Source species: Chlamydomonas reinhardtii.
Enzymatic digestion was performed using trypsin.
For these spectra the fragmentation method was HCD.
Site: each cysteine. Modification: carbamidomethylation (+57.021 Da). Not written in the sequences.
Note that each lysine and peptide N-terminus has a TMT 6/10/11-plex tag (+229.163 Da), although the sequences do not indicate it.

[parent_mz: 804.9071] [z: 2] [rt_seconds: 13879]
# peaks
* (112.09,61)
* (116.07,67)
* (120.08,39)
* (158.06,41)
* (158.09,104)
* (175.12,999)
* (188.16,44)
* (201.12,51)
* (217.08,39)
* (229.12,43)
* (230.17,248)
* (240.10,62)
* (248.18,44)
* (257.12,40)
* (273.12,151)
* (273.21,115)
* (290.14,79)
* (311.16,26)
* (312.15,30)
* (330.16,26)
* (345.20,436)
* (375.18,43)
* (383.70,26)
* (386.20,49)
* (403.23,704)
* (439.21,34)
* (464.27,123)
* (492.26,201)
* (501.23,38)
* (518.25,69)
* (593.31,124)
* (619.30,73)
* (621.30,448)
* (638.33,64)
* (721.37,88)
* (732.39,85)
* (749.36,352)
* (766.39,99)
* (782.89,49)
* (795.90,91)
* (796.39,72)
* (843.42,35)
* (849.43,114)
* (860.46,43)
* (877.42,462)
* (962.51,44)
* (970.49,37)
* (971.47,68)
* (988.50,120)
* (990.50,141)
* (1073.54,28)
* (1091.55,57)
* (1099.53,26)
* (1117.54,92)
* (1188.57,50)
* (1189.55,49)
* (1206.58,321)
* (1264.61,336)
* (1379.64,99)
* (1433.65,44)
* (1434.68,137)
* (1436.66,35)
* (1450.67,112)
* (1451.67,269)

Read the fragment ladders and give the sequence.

The precursor ion (m/z 804.9071, charge 2+) has a neutral mass of 1607.800 Da.

y fragments, read from the C-terminus, starting with one water and one proton (19.018):
y1 175.12: +156.10 = R
y2 290.14: +115.02 = D
y3 403.23: +113.09 = L/I
y4 518.25: +115.02 = D
y5 619.30: +101.05 = T
y6 732.39: +113.09 = L/I
y8 988.50: +256.11 = maybe Q + Q
y9 1117.54: +129.04 = E
y10 1264.61: +147.07 = F
Last y ion to whole peptide (MH+): 344.20 = D with the terminal +229.16

Reading the b ions from the N-terminus, with a proton (1.007) as the start:
b1 345.20: +344.19 = D with the terminal +229.16
b2 492.26: +147.06 = F
b3 621.30: +129.04 = E
b4 749.36: +128.06 = Q
b5 877.42: +128.06 = Q
b6 990.50: +113.08 = L/I
b7 1091.55: +101.05 = T
b8 1206.58: +115.03 = D
b10 1434.68: +228.10 = perhaps D + L/I, or E + V, or M + P, or N + N (order unknown)
The last b ion falls 156.12 short of MH+ minus water, which corresponds to R

The peptide matched here is DFEQQLTDIDR; its mass is calculated as 1607.799 Da. The mass differences alone cannot distinguish L from I.

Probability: 99%
Labelled peaks:
mz,ion
112.09,imm R-NH3
120.08,imm F
158.09,y1-NH3+
175.12,y1+
201.12,internal DI-CO
217.08,internal TD
229.12,internal DI
230.17,tag ion
257.12,internal QQ
273.12,y2-NH3+
290.14,y2+
312.15,internal LTD-H2O
330.16,internal LTD
345.20,b1+
386.20,y3-NH3+
403.23,y3+
464.27,a2+
492.26,b2+
501.23,y4-NH3+
518.25,y4+
593.31,a3+
619.30,y5+
621.30,b3+
721.37,a4+
732.39,y6+
749.36,b4+
795.90,prec-H2O++
796.39,prec-NH3++
843.42,y7-NH3+
849.43,a5+
877.42,b5+
962.51,a6+
970.49,y8-H2O+
971.47,y8-NH3+
988.50,y8+
990.50,b6+
1073.54,b7-H2O+
1091.55,b7+
1099.53,y9-H2O+
1117.54,y9+
1188.57,b8-H2O+
1189.55,b8-NH3+
1206.58,b8+
1264.61,y10+
1434.68,b10+